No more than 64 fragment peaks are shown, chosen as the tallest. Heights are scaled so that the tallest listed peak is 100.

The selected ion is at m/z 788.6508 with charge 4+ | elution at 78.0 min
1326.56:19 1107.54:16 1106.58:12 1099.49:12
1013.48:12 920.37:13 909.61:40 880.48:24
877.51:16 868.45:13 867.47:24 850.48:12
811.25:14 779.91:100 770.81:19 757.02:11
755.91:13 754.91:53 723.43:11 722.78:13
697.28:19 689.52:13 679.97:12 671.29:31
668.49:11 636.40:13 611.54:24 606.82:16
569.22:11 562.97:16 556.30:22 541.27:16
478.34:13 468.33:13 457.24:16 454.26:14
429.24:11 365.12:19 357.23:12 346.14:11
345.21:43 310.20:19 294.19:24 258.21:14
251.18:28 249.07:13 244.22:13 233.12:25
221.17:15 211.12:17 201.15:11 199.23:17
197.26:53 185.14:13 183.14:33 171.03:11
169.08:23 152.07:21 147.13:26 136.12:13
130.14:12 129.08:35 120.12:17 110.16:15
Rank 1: TFAHVDPVKEPIPVIPTC(cam)HYMM(ox)GGIPTK [60%]; alternatively TFAHVDPVKEPIPVIPTC(cam)HYM(ox)MGGIPTK [40%]
The fragments leave the site open.
Neutral mass: 3150.574 Da
Identified fragments under the best match:
1326.56:19[?] 1107.54:16[b10-17] 1106.58:12[b10-18] 1099.49:12[?]
1013.48:12[y9] 920.37:13[?] 909.61:40[y16^2] 880.48:24[?]
877.51:16[?] 868.45:13[b8 isotope] 867.47:24[b8] 850.48:12[y8]
811.25:14[y14^2] 779.91:100[?] 770.81:19[?] 757.02:11[?]
755.91:13[?] 754.91:53[y13^2] 723.43:11[?] 722.78:13[?]
697.28:19[?] 689.52:13[?] 679.97:12[?] 671.29:31[b6]
668.49:11[?] 636.40:13[?] 611.54:24[b11^2] 606.82:16[y16^3]
569.22:11[?] 562.97:16[b10^2] 556.30:22[b5] 541.27:16[?]
478.34:13[?] 468.33:13[?] 457.24:16[b4] 454.26:14[?]
429.24:11[a4] 365.12:19[?] 357.23:12[?] 346.14:11[?]
345.21:43[y3] 310.20:19[?] 294.19:24[?] 258.21:14[y5^2]
251.18:28[?] 249.07:13[b2] 244.22:13[?] 233.12:25[?]
221.17:15[a2] 211.12:17[?] 201.15:11[?] 199.23:17[?]
197.26:53[?] 185.14:13[?] 183.14:33[?] 171.03:11[?]
169.08:23[?] 152.07:21[?] 147.13:26[y1] 136.12:13[imm. Y]
130.14:12[?] 129.08:35[y1-18] 120.12:17[imm. F] 110.16:15[imm. H]

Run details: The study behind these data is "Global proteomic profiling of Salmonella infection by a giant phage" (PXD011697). The sample was sourced from Salmonella phage SPN3US. Sample conditions: material: cells; medium: M9CA medium with glucose. The protease used was trypsin. Instrument of acquisition: Orbitrap Fusion Lumos. The fragment scans are low resolution (about ±0.5 m/z).